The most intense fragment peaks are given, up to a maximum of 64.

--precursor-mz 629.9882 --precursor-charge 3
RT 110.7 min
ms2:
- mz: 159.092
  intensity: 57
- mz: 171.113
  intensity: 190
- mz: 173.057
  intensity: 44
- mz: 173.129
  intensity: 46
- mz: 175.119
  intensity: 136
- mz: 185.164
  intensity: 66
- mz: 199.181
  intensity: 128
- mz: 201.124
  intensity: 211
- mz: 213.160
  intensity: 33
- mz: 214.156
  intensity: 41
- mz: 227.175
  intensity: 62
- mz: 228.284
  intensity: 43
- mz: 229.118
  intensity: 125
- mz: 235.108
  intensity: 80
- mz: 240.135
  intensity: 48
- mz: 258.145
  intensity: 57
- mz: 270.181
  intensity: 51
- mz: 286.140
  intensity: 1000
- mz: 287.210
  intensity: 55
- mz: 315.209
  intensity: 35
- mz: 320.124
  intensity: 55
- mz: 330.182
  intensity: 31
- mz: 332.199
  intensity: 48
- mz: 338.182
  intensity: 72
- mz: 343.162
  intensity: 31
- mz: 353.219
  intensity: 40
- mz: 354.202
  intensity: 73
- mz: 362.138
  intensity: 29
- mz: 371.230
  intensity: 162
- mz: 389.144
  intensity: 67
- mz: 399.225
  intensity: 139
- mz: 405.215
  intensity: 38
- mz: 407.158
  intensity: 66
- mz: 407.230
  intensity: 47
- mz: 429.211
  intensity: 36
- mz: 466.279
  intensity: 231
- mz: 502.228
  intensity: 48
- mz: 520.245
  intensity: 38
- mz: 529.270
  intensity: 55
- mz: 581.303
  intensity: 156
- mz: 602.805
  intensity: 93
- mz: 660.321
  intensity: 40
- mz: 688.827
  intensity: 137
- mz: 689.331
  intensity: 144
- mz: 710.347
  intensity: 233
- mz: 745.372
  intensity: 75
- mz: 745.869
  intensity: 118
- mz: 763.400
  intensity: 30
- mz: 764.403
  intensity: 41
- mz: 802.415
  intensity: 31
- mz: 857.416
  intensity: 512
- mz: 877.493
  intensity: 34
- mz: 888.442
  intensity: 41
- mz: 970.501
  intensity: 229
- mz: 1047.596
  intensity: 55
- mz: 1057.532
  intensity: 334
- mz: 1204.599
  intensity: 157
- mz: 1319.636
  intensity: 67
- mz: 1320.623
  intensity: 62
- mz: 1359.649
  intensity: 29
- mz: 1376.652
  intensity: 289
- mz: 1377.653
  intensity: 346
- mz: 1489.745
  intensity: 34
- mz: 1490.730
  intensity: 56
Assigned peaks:
175.119: y1
338.182: y2
466.279: y3
581.303: y4
710.347: y5
857.416: y6
429.211: y6(2+)
970.501: y7
1057.532: y8
529.270: y8(2+)
1204.599: y9
602.805: y9(2+)
1319.636: y10
660.321: y10(2+)
1376.652: y11
688.827: y11(2+)
1489.745: y12
745.372: y12(2+)
171.113: b2
286.140: b3
399.225: b4
258.145: a3
371.230: a4
173.057: internal-GD
173.129: internal-SL-CO
199.181: internal-LL-CO
201.124: internal-SL
227.175: internal-LL
229.118: internal-DL
235.108: internal-FS
320.124: internal-GDF
407.158: internal-GDFS
689.331: y11(2+) M+1
745.869: y12(2+) M+1
1377.653: y11 M+1
Candidates, best first: {"IGDLLGDFSLFEDKYR": 0.99}
Molecular formula: C87H130N20O27
Calculated monoisotopic mass: 1886.9414 Da
Precursor error: +0.7 ppm
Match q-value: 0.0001
Protein: Adenylosuccinate synthetase (A0A8R2R9Y5)
Protein positions: 177-192
Protein's organism: Bombyx mori
Observed mass: 1886.943 Da

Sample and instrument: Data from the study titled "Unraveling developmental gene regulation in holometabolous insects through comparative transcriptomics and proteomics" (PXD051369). The analysed material came from Bombyx mori. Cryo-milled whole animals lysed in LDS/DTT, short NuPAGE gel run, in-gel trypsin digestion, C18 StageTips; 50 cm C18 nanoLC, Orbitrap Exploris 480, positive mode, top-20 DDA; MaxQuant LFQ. The digestion used trypsin. Which instrument and fragmentation? Orbitrap Exploris 480 and HCD.